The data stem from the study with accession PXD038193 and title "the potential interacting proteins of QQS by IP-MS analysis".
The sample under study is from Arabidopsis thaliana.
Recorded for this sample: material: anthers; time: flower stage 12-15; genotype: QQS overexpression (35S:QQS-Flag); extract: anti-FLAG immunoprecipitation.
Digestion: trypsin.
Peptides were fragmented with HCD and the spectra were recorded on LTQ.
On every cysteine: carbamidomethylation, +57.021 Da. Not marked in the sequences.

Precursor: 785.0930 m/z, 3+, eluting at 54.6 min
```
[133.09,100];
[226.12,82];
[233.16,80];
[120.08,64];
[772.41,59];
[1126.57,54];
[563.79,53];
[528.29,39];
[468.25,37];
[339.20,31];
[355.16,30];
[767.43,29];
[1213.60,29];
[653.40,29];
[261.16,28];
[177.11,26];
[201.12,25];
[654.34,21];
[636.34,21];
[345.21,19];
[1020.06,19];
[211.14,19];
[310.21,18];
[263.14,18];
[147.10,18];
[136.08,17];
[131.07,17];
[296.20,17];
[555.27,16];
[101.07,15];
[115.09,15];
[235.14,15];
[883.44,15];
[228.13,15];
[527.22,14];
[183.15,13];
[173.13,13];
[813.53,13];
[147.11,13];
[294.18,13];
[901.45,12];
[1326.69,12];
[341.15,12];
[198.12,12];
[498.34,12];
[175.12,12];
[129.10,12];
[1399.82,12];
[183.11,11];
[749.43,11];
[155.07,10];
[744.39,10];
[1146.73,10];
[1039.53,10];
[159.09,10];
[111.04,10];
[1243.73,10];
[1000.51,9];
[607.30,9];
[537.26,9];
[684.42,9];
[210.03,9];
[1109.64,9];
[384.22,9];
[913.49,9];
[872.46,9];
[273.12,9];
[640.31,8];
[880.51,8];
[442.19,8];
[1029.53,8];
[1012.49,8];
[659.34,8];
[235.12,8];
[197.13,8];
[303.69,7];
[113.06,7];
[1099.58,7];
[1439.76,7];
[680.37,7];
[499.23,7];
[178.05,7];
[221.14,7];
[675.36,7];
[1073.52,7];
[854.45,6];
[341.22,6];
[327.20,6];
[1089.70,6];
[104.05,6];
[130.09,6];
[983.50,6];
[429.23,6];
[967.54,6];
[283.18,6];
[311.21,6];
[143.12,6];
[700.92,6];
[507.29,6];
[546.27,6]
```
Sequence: IFPQIESVLLSPQEPFPHFK
Match confidence: firm
Competing matches: none
PTMs: none; Chemical formula: C114H169N25O29; Theoretical neutral mass: 2352.2518 Da; Precursor mass error: +2.3 ppm; Share of listed intensity explained: 40%; Bond coverage: 11 of 19; Cleavage: one end was not made by the enzyme
Peak assignments:
147.11 y1
294.18 y2
528.29 y4
675.36 y5
772.41 y6
901.45 y7
1126.57 y9
563.79 y9++
1213.60 y10
607.30 y10++
1326.69 y11
1439.76 y12
261.16 b2
129.10 y1-H2O
130.09 y1-NH3
883.44 y7-H2O
1012.49 y8-NH3
555.27 y9-NH3++
233.16 a2
339.20 int. PQI
355.16 int. PQE
429.23 int. IESV
442.19 int. SPQE
468.25 int. PQIE
101.07 immonium Q
120.08 immonium F